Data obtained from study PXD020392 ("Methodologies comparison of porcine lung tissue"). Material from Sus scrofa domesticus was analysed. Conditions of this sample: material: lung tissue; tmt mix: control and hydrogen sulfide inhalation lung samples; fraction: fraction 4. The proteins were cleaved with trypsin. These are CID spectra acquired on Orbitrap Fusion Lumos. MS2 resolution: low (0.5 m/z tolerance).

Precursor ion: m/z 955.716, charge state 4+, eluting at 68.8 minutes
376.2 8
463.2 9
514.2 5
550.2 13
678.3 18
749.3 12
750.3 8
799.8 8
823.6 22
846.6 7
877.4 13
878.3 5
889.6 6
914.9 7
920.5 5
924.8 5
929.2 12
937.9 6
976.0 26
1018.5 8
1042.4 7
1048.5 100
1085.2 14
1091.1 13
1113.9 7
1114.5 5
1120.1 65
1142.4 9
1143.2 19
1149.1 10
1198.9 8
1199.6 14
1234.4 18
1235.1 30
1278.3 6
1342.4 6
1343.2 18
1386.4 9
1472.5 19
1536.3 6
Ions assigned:
376.2 → y1+ +K[TMT6plex]
463.2 → y2+ +S
550.2 → y3+ +S
678.3 → y4+ +Q
749.3 → y5+ +A
877.4 → y6+ +Q
1085.2 → b18++
1142.4 → b19++ +D
1198.9 → b20++ +L
1234.4 → b21++ +A
1278.3 → b22++ +S
1342.4 → b23++ +E
1386.4 → b24++ +S
1472.5 → b26++ +TA
1536.3 → b27++ +Q
878.3 → y6+ M+1
Interpretation: [TMT6plex]-LAEEEDLFGSAHPEEGDLDLASESTAQAQSSK[TMT6plex] [90%]
PTMs: a TMT 6/10/11-plex tag on the N-terminus and a TMT 6/10/11-plex tag on K32
Elemental formula: C156[13C]8H257N39[15N]2O63
Monoisotopic mass: 3818.8376 Da
Bond coverage: 13 of 31
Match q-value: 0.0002
Precursor neutral mass: 3818.835 Da